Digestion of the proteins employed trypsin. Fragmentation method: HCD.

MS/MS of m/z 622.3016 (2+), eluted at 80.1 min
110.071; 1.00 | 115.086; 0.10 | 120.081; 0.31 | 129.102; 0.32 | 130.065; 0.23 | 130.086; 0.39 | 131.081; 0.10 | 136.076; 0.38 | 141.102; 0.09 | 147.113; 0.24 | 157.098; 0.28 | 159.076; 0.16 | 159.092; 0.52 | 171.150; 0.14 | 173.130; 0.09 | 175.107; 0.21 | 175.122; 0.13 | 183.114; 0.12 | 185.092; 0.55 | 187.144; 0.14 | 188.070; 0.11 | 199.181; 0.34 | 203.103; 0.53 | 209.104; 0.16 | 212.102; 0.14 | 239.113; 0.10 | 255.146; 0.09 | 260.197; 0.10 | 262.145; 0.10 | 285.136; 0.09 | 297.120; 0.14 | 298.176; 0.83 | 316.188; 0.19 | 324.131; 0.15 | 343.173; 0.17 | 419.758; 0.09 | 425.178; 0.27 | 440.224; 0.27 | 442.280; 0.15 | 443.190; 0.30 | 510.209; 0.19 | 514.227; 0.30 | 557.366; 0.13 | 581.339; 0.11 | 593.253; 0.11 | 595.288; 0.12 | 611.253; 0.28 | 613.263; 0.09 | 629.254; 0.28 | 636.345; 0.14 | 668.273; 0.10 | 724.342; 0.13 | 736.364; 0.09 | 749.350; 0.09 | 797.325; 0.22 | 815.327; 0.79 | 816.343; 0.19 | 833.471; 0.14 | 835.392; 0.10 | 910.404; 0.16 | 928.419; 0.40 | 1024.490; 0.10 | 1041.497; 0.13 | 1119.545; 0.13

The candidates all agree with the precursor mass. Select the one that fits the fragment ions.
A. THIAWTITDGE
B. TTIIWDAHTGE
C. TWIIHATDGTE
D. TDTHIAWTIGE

B, that is, TTIIWDAHTGE. Matching the b and y ions to the spectrum gives 1 for A, 8 for B, 1 for C and 0 for D.

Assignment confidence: almost certain, 99%
Labelled peaks: 110.071 (immonium H), 131.081 (TG-CO internal), 159.076 (TG internal), 159.092 (immonium W), 175.107 (a_2), 185.092 (b_2-H2O), 203.103 (b_2), 209.104 (AH internal), 239.113 (HT internal), 298.176 (b_3-H2O), 316.188 (b_3), 324.131 (DAH internal), 425.178 (y_4-H2O), 443.190 (y_4), 510.209 (WDAH internal), 514.227 (y_5), 629.254 (y_6), 797.325 (y_7-H2O), 815.327 (y_7), 910.404 (y_8-H2O), 928.419 (y_8), 1041.497 (y_9)